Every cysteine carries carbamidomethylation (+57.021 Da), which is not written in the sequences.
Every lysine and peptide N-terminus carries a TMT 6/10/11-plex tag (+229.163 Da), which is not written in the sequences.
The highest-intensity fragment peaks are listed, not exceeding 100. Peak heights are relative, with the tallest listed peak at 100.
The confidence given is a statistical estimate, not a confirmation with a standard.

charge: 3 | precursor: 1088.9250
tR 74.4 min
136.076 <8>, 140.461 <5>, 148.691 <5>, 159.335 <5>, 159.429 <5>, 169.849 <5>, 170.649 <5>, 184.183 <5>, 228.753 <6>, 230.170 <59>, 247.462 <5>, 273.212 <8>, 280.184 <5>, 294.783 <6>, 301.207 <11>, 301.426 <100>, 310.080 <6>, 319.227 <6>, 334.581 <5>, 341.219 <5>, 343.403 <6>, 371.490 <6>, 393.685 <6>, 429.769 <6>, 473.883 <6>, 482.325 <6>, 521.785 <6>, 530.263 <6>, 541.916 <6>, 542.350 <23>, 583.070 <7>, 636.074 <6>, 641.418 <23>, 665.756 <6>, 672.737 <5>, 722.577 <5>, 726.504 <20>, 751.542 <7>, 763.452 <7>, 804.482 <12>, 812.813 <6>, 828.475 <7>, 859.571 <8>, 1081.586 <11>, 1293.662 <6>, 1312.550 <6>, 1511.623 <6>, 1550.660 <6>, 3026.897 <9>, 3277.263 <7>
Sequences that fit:
#1 AIQVYYNPDQPPKPGM[+15.9949]IDSATQK [90%]
PTMs: oxidation on M16
Elemental formula: C138[13C]12H237N32[15N]3O43S
Error: +1.9 ppm
Bond coverage: 7 of 22
Neutral mass: 3263.753 Da
Stretches of unproven order: I2-Q3, Y6-N7, P8-D9, Q10-D18, S19-K23
Fragment assignments: y5 (763.452), b1 (301.207), b3 (542.350), b4 (641.418), b5 (804.482), b7 (1081.586), b9 (1293.662), a1 (273.212), internal-IQV (341.219), Imm-Y (136.076), cleaved tag (230.170)

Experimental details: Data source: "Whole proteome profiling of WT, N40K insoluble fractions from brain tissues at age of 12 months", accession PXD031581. Sample: Mus musculus. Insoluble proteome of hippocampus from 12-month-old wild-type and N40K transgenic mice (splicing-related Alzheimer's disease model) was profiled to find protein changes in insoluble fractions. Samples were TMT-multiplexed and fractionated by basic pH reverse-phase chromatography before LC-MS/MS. Experimental condition: run type: fraction series; material: hippocampus; time: 12 months of age; extract: RIPA-insoluble fraction (8 M urea, 2% SDS); tmt mix: wild type and N40K transgenic; fraction: 15. Proteolysis was carried out with trypsin. Fragmentation: HCD; instrument: Q Exactive HF.